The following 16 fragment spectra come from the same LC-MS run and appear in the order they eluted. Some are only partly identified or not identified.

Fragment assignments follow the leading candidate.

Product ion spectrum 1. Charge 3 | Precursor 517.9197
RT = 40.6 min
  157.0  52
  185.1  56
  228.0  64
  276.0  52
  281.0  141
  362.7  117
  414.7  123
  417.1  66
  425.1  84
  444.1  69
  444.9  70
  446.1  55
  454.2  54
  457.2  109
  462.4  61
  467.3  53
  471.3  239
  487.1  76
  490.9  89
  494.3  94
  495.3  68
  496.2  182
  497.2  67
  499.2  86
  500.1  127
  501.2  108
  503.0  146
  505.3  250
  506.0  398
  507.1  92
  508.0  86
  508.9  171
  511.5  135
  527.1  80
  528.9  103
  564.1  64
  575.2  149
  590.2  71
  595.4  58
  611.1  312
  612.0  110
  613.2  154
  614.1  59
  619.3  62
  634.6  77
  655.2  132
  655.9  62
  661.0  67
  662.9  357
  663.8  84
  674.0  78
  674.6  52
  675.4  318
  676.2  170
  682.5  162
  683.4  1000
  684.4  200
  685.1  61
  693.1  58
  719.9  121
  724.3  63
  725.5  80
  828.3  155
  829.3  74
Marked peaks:
y(3) +MM(+15.99)K 425.1
y(4) +A 496.2
y(5) +D 611.1
y(6) +L 724.3
y(6)^2 362.7
y(10)^2 613.2
y(11)^2 +V 662.9
y(12)^2 +N 719.9
b(2) +LN 228.0
b(7) 828.3
b(7)^2 414.7
b(8)^2 +L 471.3
b(9)^2 +D 528.9
y(2)-H2O 276.0
y(4) iso1 497.2
y(5) iso1 612.0
b(7) iso1 829.3
ID: LNVKN(+0.98)EELDAMM(+15.99)K (more likely than not, 65%) / LNVKN(+0.98)EELDAM(+15.99)MK (less likely, 30%)
The site of the modification is ambiguous.

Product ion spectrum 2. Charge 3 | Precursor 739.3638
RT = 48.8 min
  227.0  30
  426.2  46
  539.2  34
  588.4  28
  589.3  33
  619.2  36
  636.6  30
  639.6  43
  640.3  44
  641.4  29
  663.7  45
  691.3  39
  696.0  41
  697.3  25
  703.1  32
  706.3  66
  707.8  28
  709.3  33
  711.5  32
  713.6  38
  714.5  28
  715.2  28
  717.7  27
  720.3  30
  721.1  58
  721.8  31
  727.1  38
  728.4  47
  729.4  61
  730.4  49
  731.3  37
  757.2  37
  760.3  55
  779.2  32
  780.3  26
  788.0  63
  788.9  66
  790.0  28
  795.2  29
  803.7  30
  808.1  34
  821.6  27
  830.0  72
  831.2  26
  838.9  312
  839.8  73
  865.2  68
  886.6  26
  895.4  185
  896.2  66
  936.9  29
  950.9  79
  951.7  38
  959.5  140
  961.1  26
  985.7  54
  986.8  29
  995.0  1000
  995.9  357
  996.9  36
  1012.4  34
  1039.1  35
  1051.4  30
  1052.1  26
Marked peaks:
y(6) 721.1
y(7) +S 808.1
y(12)^2 709.3
y(15)^2 +TGT 838.9
y(16)^2 +I 895.4
y(17)^2 +Q 959.5
y(18)^2 +A 995.0
b(2) +IL 227.0
b(4) +AQ 426.2
b(5) +I 539.2
b(6) +T 640.3
b(7) +G 697.3
ID: ILAQITGTEHLTESEN(+0.98)DNTK isolated at M+1 (about even, 50%) / ILAQITGTEHLTESENDN(+0.98)TK isolated at M+1 (about even, 40%)

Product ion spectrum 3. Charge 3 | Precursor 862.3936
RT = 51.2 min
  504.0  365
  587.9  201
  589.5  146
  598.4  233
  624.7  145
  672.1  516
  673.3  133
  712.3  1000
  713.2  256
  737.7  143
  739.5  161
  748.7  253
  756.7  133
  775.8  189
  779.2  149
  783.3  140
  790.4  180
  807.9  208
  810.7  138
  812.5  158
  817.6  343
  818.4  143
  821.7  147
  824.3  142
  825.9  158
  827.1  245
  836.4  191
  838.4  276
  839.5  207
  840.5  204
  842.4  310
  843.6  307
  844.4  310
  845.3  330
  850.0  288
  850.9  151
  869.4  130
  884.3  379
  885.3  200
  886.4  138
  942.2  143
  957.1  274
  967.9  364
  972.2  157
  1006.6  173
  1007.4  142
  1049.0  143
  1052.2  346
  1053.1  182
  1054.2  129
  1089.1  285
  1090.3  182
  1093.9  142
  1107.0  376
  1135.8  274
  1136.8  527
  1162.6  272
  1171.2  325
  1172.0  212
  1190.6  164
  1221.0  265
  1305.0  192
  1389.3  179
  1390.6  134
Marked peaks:
y(6) 779.2
y(7) +Y 942.2
y(9) +TF 1190.6
y(11) +AQ 1389.3
y(16)^2 957.1
y(18)^2 +AL 1049.0
b(6) 672.1
b(8) +PD 884.3
b(11)^2 +SHS 598.4
b(14)^2 +AQT 748.7
b(15)^2 +F 821.7
b(17)^2 +YE 967.9
b(20)^2 +NYE 1171.2
b(12)-H2O^2 624.7
b(6) iso1 673.3
b(8) iso1 885.3
ID: TRDDALPDSHSAQTFYENYEPK isolated at M+1 (highly likely, 90%)
Modified residues: none
Calculated mass: 2583.1514 Da
Explained intensity: 25%
Cleavages seen: 10 of 21
Order not shown by the fragments: T1-D4, A5-L6, P7-D8, S9-S11, A12-Q13, N18-E20, P21-K22

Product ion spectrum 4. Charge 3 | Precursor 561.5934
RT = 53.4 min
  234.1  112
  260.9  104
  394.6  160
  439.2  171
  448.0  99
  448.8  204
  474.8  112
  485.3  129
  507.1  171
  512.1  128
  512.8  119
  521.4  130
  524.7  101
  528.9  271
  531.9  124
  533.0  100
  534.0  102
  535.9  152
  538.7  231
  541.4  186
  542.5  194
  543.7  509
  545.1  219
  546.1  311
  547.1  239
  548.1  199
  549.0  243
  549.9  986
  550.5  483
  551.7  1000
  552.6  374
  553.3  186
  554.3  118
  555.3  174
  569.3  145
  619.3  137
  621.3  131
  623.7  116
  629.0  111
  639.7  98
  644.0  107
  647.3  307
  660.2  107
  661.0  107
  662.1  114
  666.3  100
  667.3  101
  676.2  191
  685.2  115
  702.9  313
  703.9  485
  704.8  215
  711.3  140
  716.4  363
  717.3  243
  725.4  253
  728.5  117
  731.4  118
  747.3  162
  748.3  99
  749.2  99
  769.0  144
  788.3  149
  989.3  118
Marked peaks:
y(2) +SK 234.1
b(2) +ME 260.9
b(7) 788.3
b(7)^2 394.6
b(9) +SN 989.3
b(13)^2 725.4
b(14)^2 +S 769.0
b(10)-H2O^2 551.7
b(13)-H2O^2 716.4
ID: MEIDDLASNMETVSK (less likely, 30%) / none of these (more likely than not, 70%)

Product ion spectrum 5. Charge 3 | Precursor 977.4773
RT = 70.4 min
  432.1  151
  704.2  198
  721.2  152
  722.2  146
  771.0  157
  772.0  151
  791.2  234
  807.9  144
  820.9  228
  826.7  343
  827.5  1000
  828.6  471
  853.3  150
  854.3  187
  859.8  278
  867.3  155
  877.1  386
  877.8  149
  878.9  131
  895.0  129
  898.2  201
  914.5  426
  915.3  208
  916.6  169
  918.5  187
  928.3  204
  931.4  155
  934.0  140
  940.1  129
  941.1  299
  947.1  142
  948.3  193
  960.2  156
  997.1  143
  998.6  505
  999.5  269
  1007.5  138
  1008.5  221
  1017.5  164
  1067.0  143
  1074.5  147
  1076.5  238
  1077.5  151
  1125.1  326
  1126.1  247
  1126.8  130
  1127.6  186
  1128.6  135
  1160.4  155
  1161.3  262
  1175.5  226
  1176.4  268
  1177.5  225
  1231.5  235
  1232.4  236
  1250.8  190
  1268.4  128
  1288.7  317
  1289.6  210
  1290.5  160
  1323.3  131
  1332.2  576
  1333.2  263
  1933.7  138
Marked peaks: no ion series assigned
ID: unidentified

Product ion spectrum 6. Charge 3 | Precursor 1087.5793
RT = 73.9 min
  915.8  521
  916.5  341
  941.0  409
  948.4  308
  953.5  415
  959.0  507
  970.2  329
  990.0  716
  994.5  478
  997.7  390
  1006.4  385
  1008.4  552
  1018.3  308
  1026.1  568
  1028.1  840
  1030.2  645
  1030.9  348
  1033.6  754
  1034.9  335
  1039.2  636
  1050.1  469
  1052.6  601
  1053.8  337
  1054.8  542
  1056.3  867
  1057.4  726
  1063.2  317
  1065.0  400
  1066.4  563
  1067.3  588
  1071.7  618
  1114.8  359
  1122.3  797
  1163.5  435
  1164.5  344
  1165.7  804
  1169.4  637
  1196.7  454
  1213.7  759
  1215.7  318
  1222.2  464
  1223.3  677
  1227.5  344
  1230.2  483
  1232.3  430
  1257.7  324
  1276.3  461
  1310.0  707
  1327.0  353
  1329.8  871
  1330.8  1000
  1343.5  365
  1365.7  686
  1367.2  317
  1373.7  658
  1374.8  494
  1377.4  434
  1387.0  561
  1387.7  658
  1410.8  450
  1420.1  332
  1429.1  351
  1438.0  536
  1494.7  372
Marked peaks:
y(21)^2 1122.3
y(22)^2 +S 1165.7
y(24)^2 +C(+57.02)Q 1310.0
y(25)^2 +Q 1373.7
y(26)^2 +Q 1438.0
b(19)^2 1039.2
ID: VSTVQQC(+57.02)QSPTNYLQGLN(+0.98)GKPIIAAPVFTK (less likely, 35%) / VSTVQQC(+57.02)QSPTN(+0.98)YLQGLNGKPIIAAPVFTK (less likely, 5%) / VSTVQQC(+57.02)QSPTNYLQ(+0.98)GLNGKPIIAAPVFTK (less likely, 5%) / none of these (about even, 55%)
The site of the modification is ambiguous.

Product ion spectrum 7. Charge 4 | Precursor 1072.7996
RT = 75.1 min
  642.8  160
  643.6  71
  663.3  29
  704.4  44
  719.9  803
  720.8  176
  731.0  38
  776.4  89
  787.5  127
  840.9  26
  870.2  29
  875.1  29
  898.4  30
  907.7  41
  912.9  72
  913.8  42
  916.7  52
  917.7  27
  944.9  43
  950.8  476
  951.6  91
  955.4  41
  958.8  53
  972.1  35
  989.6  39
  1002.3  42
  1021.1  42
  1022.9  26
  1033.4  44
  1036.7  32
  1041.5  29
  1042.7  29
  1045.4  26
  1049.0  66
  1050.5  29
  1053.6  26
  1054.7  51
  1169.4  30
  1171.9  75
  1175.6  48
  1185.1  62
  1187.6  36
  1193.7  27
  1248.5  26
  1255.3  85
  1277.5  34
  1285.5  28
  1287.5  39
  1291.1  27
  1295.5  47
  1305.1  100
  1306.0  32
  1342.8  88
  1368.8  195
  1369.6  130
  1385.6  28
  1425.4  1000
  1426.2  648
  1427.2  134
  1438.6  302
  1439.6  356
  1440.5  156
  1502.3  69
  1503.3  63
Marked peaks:
y(7) 776.4
y(9) +NV 989.6
y(11) +PT 1187.6
y(12)^2 +P 642.8
y(14) +PG 1438.6
y(14)^2 719.9
b(11) 1248.5
b(22)^2 1255.3
b(23)^2 +V 1305.1
b(24)^2 +Q 1368.8
b(25)^2 +I 1425.4
b(25)^3 950.8
b(27)^2 +PG 1502.3
b(37)^3 1342.8
b(7)-H2O or b(14)^2 787.5
ID: LQAIHLEGEKEIVIYQDDLEGDVQIPGPPTNVQASEVSR isolated at M+1 (highly likely, 90%)
Modified residues: none
Calculated mass: 4286.1707 Da
Explained intensity: 52%
Cleavages seen: 10 of 38
Order not shown by the fragments: L1-E11, I12-D22, P26-G27, P29-T30, N31-V32, Q33-V37, S38-R39

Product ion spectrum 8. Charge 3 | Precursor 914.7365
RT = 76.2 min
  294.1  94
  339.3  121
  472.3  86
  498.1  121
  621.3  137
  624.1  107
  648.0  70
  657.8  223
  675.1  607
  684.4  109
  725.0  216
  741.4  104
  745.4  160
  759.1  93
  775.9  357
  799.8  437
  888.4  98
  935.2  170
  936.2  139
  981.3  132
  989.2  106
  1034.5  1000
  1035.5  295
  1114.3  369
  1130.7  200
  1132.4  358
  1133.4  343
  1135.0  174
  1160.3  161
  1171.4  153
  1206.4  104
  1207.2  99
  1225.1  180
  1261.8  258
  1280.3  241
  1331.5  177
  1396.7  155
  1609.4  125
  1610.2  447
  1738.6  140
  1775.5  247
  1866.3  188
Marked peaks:
y(2) +FK 294.1
y(6) 684.4
y(8) +FG 888.4
y(10) +PF 1132.4
y(13)^2 +STQ 725.0
y(20)^2 1114.3
b(5) 675.1
b(8) +PGC(+57.02) 989.2
b(10) +GC(+57.02) 1206.4
b(14) 1609.4
b(20)^2 1160.3
b(4)-NH3 498.1
y(7) or b(13)^2 741.4
ID: LC(+57.02)QLC(+57.02)PGC(+57.02)GC(+57.02)SSTQPFFGYVGAFK isolated at M+1 (about even, 60%) / LC(+57.02)QLC(+57.02)PGC(+57.02)GC(+57.02)SSTQ(+0.98)PFFGYVGAFK (less likely, 25%)
Deamidation and a 13C precursor both add about 1 Da.

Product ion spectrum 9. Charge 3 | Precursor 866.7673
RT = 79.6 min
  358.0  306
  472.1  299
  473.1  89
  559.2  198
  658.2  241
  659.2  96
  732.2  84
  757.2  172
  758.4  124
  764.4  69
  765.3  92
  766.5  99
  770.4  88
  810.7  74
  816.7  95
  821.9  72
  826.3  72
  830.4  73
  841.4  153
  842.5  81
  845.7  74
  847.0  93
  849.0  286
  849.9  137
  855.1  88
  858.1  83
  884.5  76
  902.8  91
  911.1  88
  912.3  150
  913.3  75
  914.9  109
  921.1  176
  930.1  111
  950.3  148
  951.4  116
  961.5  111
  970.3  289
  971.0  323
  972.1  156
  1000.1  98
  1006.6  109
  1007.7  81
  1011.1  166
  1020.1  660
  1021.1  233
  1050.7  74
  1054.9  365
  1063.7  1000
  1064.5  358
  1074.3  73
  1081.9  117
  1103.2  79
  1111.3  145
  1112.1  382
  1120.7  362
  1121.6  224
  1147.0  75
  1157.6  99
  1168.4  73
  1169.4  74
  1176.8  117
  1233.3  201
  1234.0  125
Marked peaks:
y(3) +PQN 358.0
y(4) +N 472.1
y(5) +S 559.2
y(6) +V 658.2
y(7) +V 757.2
b(7) 770.4
b(17)^2 921.1
b(19)^2 +VV 1020.1
b(20)^2 +S 1063.7
b(21)^2 +N 1120.7
b(23)^2 +PQ 1233.3
b(18)-H2O^2 961.5
b(19)-H2O^2 1011.1
y(9)-NH3 or b(17)-H2O^2 912.3
b(18)^2 or b(9) 970.3
y(4) iso1 473.1
ID: HYTIAALLSPYSYSTTAVVSNPQN isolated at M+1 (more likely than not, 80%) / none of these (less likely, 20%)

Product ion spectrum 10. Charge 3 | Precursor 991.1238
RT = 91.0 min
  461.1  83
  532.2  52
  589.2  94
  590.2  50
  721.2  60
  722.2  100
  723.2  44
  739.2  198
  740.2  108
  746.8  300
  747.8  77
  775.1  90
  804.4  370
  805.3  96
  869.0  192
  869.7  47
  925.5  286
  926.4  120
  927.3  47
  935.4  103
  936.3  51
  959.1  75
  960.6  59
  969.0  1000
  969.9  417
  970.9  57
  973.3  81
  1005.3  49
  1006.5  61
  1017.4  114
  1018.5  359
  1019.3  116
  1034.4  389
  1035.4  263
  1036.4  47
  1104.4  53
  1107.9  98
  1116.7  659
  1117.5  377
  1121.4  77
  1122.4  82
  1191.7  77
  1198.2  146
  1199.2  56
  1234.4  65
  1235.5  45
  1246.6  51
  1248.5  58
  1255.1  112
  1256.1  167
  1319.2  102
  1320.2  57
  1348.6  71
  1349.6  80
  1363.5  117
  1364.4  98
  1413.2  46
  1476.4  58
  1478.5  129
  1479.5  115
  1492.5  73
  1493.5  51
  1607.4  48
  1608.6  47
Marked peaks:
y(3) +WQK 461.1
y(4) +A 532.2
y(5) +G 589.2
y(8) +DDW 1005.3
y(10) +DQ 1248.5
y(12) +PF 1492.5
y(12)^2 746.8
y(13) +D 1607.4
y(13)^2 804.4
y(14)^2 +E 869.0
y(15)^2 +I 925.5
y(16)^2 +S 969.0
y(17)^2 +V 1018.5
y(19)^2 +PV 1116.7
y(20)^2 +Y 1198.2
y(21)^2 +N 1255.1
y(22)^2 +Q 1319.2
b(6) 739.2
b(8) +PV 935.4
b(9) +V 1034.4
b(10) +S 1121.4
b(11) +I 1234.4
b(12) +E 1363.5
b(13) +D 1478.5
b(23)^2 1348.6
b(6)-H2O 721.2
b(6)-NH3 722.2
b(9)-NH3 1017.4
b(10)-NH3 1104.4
y(19)-NH3^2 or y(19)-H2O^2 1107.9
b(6)-NH3 iso1 723.2
b(6) iso1 740.2
b(8) iso1 936.3
b(9) iso1 1035.4
b(11) iso1 1235.5
b(12) iso1 1364.4
b(13) iso1 1479.5
y(12) iso1 1493.5
y(13) iso1 1608.6
ID: SFVQNYPVVSIEDPFDQDDWGAWQK isolated at M+1 (highly likely, 85%) / none of these (less likely, 15%)
Modified residues: none
Calculated mass: 2969.3508 Da
Explained intensity: 72%
Cleavages seen: 16 of 24
Order not shown by the fragments: S1-V3, P7-V8, P14-F15, D16-Q17, D18-W20, Q24-K25

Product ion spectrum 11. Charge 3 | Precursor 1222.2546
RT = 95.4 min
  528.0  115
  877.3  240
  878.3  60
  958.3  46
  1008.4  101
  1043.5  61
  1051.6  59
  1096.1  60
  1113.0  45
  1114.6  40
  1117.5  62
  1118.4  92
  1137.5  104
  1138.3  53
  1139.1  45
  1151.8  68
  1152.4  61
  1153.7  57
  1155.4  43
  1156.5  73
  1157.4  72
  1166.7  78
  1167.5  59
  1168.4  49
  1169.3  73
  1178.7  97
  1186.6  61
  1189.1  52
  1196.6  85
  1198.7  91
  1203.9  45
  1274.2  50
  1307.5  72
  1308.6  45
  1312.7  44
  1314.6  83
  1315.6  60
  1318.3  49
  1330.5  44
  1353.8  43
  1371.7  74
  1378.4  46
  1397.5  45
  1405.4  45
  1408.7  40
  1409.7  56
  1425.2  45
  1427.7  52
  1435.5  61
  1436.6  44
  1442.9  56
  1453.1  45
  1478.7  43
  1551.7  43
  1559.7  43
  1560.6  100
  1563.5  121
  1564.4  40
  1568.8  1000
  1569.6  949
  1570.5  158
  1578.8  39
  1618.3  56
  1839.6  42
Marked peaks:
y(8) 877.3
y(9) +M 1008.4
y(10) +E 1137.5
y(12) +GL 1307.5
y(13) +T 1408.7
y(27)^2 1568.8
y(28)^2 +V 1618.3
b(5) 528.0
b(16) 1839.6
b(20)^2 1178.7
b(27)^2 1563.5
b(21)-H2O^2 1198.7
b(14)-NH3 or y(27)-NH3^2 1560.6
y(8) iso1 878.3
y(10) iso1 1138.3
y(12) iso1 1308.6
ID: AEEVVPPAMYQFSQYVC(+57.02)QQTGLEMPQLPTPPK isolated at M+1 (more likely than not, 70%) / none of these (less likely, 30%)

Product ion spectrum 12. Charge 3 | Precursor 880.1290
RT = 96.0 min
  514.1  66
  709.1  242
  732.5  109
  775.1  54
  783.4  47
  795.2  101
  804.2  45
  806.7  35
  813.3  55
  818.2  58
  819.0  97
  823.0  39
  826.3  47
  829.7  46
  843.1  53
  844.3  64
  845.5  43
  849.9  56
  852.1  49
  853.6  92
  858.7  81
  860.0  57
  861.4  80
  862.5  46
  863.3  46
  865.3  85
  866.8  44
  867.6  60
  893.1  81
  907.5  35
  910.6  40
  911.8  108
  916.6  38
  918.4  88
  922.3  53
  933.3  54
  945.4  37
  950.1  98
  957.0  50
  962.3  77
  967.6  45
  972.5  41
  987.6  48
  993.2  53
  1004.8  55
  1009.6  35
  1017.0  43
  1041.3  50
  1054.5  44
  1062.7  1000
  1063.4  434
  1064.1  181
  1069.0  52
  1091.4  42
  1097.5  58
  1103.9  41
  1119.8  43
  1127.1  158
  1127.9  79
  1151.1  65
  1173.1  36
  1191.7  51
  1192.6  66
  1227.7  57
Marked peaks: no ion series assigned
ID: unknown

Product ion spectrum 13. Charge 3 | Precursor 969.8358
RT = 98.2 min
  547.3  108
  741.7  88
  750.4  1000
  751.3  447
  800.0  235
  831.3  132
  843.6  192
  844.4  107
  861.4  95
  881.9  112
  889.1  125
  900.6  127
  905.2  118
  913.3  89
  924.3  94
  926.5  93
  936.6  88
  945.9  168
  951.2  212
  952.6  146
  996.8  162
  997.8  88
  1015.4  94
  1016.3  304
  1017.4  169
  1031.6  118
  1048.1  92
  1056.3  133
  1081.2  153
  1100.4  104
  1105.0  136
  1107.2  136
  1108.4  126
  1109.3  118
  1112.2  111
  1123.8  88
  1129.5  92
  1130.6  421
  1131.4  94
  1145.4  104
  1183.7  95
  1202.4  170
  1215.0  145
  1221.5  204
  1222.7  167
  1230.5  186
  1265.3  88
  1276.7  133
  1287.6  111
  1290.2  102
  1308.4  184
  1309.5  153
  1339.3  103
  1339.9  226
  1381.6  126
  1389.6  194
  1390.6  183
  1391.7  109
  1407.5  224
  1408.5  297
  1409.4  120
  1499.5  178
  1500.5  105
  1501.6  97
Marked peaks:
y(5) 547.3
y(8) +NGI 831.3
y(10) +GQ 1016.3
y(11) +L 1129.5
y(14)^2 +PC(+57.02)I 750.4
y(15)^2 +V 800.0
y(16)^2 +S 843.6
y(21)^2 1145.4
y(22)^2 +N 1202.4
b(11) 1221.5
b(12) +S 1308.4
b(13) +V 1407.5
b(17)^2 945.9
b(13)-H2O 1389.6
y(10) iso1 1017.4
b(12) iso1 1309.5
b(13)-H2O iso1 1390.6
ID: GLYGINEDVFLSVPC(+57.02)ILGQNGISDVVK isolated at M+1 (about even, 60%) / GLYGINEDVFLSVPC(+57.02)ILGQN(+0.98)GISDVVK (less likely, 15%) / GLYGINEDVFLSVPC(+57.02)ILGQ(+0.98)NGISDVVK (less likely, 15%)

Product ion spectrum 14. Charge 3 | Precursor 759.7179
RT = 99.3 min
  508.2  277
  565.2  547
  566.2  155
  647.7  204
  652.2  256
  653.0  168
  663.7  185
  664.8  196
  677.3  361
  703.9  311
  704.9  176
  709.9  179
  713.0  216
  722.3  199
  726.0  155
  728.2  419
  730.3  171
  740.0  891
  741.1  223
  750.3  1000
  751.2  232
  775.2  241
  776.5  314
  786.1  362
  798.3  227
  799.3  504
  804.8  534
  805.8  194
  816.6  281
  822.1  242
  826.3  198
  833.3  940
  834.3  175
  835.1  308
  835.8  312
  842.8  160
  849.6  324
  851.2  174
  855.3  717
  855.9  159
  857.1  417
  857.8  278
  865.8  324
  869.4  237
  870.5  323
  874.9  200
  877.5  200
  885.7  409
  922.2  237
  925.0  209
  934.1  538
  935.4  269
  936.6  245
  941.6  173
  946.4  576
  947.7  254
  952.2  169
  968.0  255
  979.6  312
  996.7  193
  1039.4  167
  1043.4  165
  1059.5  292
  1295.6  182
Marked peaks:
y(4) 508.2
y(5) +G 565.2
y(6) +Y 728.2
y(7) +A 799.3
y(8) +A 870.5
y(13)^2 663.7
b(9) 952.2
b(13)^2 647.7
b(15)^2 +LA 740.0
b(16)^2 +A 775.2
b(17)^2 +Y 857.1
b(18)^2 +G 885.7
y(5) iso1 566.2
ID: LAACFLDSMATLGLAAYGYGIR (highly likely, 90%)
Modified residues: none
Calculated mass: 2276.1333 Da
Explained intensity: 24%
Cleavages seen: 7 of 21
Order not shown by the fragments: L1-M9, A10-G13, Y19-R22

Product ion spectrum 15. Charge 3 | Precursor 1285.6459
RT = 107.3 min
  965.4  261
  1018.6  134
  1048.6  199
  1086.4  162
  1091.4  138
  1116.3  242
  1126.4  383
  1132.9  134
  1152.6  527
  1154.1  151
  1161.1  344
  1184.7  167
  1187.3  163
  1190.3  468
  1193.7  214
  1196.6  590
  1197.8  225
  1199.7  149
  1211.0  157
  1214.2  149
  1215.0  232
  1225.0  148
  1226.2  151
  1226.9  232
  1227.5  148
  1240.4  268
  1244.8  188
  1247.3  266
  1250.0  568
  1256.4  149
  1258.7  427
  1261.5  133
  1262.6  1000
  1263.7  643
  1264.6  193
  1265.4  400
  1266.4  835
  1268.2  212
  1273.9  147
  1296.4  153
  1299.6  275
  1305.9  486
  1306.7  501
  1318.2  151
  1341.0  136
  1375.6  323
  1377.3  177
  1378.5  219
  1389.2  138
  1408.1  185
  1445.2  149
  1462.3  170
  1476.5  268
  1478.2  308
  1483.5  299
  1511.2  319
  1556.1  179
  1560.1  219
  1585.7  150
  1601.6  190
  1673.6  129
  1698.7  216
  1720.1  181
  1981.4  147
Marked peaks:
y(9) 965.4
y(12) +PSL 1262.6
y(13) +L 1375.6
y(28)^2 1478.2
b(14) 1476.5
b(22)^2 1161.1
b(23)^2 +A 1196.6
b(28)^2 1445.2
y(12) iso1 1263.7
ID: EQPGNTVSSGQEDFPSVLFETAASLPSLSPLSTVSFK isolated at M+1 (about even, 50%) / none of these (about even, 50%)

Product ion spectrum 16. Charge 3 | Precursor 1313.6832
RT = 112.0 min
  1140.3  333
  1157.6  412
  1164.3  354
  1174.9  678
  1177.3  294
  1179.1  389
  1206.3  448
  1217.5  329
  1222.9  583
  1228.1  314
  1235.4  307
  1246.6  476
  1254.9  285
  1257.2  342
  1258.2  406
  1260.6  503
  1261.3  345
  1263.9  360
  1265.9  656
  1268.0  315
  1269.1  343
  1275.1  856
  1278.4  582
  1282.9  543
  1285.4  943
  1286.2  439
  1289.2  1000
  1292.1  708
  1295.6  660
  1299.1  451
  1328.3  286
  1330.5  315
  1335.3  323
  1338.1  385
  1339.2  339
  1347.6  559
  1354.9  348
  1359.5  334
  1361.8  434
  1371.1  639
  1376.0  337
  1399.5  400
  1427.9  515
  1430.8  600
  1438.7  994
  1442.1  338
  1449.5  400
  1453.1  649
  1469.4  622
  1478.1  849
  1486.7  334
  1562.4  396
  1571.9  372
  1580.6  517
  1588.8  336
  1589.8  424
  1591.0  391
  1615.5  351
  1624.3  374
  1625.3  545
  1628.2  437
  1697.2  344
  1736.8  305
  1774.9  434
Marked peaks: no ion series assigned
ID: none found

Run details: Protease used: trypsin. Ion dissociation was performed by CID. Expect fragment mass errors of up to 0.5 m/z.